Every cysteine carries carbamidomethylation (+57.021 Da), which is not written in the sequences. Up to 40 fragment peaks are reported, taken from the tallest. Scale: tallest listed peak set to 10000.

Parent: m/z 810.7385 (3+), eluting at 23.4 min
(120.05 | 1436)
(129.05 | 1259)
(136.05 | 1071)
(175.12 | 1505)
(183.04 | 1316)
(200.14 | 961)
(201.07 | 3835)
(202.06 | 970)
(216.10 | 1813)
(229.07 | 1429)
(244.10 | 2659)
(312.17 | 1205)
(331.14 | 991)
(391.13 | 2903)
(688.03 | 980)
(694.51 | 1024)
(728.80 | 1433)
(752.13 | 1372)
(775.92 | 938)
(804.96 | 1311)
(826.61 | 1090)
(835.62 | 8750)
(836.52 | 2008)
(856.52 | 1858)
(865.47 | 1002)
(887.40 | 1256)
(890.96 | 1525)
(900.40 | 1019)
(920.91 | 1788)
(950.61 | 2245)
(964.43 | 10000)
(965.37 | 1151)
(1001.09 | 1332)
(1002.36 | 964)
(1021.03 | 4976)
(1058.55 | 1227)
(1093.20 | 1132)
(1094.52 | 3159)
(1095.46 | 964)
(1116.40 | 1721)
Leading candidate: DLSNTTEPLDIDNHLAQQIHR, probability 99%
Precursor mass error: +0.1 ppm; Bond coverage: 11 of 20; Protein: Pipsqueak, isoform O (psq, A0A6M3Q7H0); Protein's organism: Drosophila melanogaster; Residues whose order the peaks leave open: D1-L2, S3-N4, P8-D12, A16-I19
Peak annotations: y1 175.12, y2 312.17, y6 752.13, y7 865.47, y8 1002.36, y9 1116.40, y14++ 835.62, y15++ 900.40, y16++ 950.61, y17++ 1001.09, b2 229.07, y15-H2O++ 890.96, a2 201.07, p-H2O+++ 804.96

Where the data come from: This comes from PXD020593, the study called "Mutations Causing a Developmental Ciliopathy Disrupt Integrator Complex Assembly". Organisms in this study: Drosophila melanogaster and Homo sapiens. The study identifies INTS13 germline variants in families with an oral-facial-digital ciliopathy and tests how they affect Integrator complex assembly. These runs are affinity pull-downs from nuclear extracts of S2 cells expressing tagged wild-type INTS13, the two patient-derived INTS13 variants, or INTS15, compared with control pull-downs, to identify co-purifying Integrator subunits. The protein sample was treated with trypsin for digestion. Spectrometer: Orbitrap Fusion. MS2 resolution: low (0.5 m/z tolerance).